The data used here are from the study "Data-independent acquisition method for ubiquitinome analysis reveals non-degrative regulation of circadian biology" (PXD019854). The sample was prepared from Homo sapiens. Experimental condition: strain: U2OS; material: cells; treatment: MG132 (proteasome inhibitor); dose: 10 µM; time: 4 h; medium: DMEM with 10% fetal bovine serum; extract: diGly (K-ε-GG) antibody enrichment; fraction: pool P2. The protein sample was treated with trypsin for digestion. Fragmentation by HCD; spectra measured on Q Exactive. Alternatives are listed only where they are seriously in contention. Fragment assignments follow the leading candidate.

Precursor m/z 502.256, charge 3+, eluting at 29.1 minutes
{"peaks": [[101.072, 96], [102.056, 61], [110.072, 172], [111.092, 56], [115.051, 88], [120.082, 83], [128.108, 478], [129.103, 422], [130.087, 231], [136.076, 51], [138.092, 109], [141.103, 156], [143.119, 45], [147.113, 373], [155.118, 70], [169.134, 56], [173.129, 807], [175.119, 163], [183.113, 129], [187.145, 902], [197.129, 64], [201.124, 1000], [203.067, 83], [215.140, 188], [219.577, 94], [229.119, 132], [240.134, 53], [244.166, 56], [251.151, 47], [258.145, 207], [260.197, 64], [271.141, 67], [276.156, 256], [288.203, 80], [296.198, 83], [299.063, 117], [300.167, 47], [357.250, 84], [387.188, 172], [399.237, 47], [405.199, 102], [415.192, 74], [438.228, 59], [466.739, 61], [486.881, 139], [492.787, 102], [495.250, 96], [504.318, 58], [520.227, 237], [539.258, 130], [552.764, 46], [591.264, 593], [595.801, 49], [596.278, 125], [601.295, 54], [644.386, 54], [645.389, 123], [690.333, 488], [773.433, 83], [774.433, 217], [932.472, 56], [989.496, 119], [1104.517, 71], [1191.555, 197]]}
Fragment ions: y1 147.113, y2 276.156, y3 405.199, y4 520.227, y5 591.264, y6 690.333, y7 932.472, y7^2+ 466.739, y8 989.496, y8^2+ 495.250, y9 1104.517, y9^2+ 552.764, y10 1191.555, y10^2+ 596.278, b2 201.124, y1-H2O 129.103, y1-NH3 130.087, y2-H2O 258.145, y3-H2O 387.188, b2-H2O 183.113, b3-H2O 296.198, a2 173.129, internal-TI-CO 187.145, internal-TI-H2O 197.129, internal-SD 203.067, internal-TI 215.140, internal-GK(+114.04) 300.167, internal-GK(+114.04)V 399.237, internal-DGK(+114.04) 415.192, Imm-E 102.056
Putative peptide: VTISDGK(+114.04)VADEEK 99%
PTMs: a diglycine remnant of ubiquitin on K7 | Molecular formula: C62H105N17O26 | Calculated monoisotopic mass: 1503.7417 Da | Bonds covered: 11 of 12 | From protein: E3 ubiquitin-protein ligase UBR4 (UBR4, Q5T4S7) | Position in protein: 1770-1782 | Observed mass: 1503.746 Da | Order not fixed by the main ion series: V1-T2